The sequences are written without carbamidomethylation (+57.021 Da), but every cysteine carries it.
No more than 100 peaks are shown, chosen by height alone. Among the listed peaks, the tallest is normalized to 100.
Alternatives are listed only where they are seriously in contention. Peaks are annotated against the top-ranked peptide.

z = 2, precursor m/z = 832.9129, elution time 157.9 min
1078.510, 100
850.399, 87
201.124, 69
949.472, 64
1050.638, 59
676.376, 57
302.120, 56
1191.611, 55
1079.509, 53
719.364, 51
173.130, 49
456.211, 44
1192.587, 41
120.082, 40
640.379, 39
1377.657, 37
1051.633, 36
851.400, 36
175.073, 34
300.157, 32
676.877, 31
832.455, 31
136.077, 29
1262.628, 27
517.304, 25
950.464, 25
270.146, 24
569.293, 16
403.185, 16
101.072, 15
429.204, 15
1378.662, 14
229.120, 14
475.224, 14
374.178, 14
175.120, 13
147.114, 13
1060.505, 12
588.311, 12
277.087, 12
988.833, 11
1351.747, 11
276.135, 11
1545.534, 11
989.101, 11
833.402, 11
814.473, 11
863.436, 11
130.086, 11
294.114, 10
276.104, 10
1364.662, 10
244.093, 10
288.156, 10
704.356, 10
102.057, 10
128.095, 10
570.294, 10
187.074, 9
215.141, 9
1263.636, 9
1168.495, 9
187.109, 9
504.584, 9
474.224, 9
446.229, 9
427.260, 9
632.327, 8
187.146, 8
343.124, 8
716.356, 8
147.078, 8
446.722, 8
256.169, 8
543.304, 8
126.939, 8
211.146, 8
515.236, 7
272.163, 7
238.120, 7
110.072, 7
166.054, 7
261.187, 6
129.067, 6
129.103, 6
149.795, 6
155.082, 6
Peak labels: y9+ at 1078.51, y7+ at 850.40, int SI at 201.12, y8+ at 949.47, y10+ at 1191.61, y9+ M+1 at 1079.51, y6+ at 719.36, int SI-CO at 173.13, b5-H2O+ at 456.21, y12+ at 1377.66, y7+ M+1 at 851.40, b2+ at 175.07, int IDA at 300.16, y11+ at 1262.63, y4+ at 517.30, b3-H2O+ at 270.15, b6-H2O+ at 569.29, b4+ at 403.19, immonium Q at 101.07, int DALE at 429.20, y12+ M+1 at 1378.66, int ID at 229.12, y1+ at 147.11, y9-H2O+ at 1060.51, y1-NH3+ at 130.09, int DQ at 244.09, b3+ at 288.16, immonium E at 102.06, b6-H2O+ M+1 at 570.29, int DA at 187.07, y11+ M+1 at 1263.64, b5+ at 474.22, a5+ at 446.23, y5+ at 632.33, b7+ at 716.36, a2+ at 147.08, y1-H2O+ at 129.10
Peptide: SSIDALEVMSDQELK (99%)
Modified residues: none
Calculated monoisotopic mass: 1663.7975 Da
Precursor mass error: +8.3 ppm
From protein: Tyrosine--tRNA ligase, mitochondrial (YARS2, Q9Y2Z4)
Location: 376-390
Protein's organism: Homo sapiens

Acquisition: The sample was prepared from Homo sapiens. Sample details: method: Q Exactive, LC-MS/MS. The spectra were recorded with HCD fragmentation.